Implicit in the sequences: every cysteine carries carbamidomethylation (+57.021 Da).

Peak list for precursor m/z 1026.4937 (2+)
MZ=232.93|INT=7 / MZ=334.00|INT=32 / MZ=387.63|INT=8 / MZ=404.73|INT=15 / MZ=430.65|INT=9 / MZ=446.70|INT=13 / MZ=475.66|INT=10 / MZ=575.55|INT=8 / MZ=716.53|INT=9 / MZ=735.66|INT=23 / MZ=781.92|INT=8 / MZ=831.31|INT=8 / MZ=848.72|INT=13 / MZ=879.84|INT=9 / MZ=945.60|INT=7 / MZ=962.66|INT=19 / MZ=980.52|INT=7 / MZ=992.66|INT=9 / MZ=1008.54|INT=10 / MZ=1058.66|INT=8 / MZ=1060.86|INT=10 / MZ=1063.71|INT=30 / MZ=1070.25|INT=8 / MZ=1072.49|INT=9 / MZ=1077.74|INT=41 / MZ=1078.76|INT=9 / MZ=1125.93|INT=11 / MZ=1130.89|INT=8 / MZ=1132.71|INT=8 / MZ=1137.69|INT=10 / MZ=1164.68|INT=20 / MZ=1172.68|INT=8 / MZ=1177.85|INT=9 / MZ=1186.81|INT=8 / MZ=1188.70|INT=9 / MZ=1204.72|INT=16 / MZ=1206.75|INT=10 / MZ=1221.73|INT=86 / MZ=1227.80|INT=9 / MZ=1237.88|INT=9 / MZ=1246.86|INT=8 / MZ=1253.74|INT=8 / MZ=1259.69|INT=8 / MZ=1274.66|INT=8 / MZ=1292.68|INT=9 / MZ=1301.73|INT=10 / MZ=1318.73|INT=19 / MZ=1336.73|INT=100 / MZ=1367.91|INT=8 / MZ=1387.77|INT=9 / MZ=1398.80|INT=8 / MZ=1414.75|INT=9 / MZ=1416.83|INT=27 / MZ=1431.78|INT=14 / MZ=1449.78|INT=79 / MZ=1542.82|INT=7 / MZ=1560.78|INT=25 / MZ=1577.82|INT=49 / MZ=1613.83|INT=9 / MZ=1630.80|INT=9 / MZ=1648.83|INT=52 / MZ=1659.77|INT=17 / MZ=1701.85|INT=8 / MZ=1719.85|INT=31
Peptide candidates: {"NAFAAQLDGTTNICETIGR": "very high"}
Molecular formula: C85H138N26O31S
Mass error: -0.7 ppm
Intensity explained: 57%
Backbone bonds with an ion: 11 of 18
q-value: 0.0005
Source protein: Cytochrome b-c1 complex subunit 1, mitochondrial (UQCRC1, A0A6J0TZD8)
Position in protein: 398-416
Protein's organism: Pogona vitticeps
Measured neutral mass: 2050.973 Da
Residues whose order the peaks leave open: N1-F3, C14-R19
Marked peaks: 716.53 is b7+, 735.66 is y6+, 831.31 is b8+, 848.72 is y7+, 945.60 is y8-NH3+, 962.66 is y8+, 1063.71 is y9+, 1072.49 is b11-H2O+, 1164.68 is y10+, 1186.81 is b12-H2O+, 1204.72 is b12+, 1221.73 is y11+, 1318.73 is y12-H2O+, 1336.73 is y12+, 1431.78 is y13-H2O+, 1449.78 is y13+, 1560.78 is y14-NH3+, 1577.82 is y14+, 1648.83 is y15+, 1701.85 is y16-H2O+, 1719.85 is y16+

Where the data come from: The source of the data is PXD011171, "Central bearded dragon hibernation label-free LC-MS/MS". Sample from Pogona vitticeps. Enzyme: trypsin. Mass spectrometer: Orbitrap Fusion Lumos. Expect fragment mass errors of up to 0.5 m/z.